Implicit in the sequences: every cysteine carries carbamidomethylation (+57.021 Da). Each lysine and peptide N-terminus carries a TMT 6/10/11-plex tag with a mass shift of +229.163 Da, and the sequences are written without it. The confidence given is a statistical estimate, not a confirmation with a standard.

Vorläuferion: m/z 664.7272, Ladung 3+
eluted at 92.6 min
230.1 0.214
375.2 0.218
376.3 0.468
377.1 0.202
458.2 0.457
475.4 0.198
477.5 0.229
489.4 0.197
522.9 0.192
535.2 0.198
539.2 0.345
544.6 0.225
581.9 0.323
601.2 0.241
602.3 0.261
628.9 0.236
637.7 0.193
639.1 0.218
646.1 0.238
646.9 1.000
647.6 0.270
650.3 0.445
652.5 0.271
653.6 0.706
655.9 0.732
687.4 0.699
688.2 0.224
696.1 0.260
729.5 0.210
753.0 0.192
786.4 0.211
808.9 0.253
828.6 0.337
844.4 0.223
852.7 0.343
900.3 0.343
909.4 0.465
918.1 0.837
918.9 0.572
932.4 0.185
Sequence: no confident match
Observed mass: 1991.160 Da

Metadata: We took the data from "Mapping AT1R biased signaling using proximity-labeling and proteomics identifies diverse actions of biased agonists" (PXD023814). Sample origin: Homo sapiens. Recorded for this sample: material: cells (streptavidin-enriched proximity-labeled proteins); genotype: doxycycline-inducible AT1R-APEX overexpression; extract: biotin-streptavidin enrichment; method: TMT multiplexed labeling, Orbitrap. The digesting enzyme was trypsin. Fragmentation was carried out by CID. The fragment scans are low resolution (about ±0.5 m/z).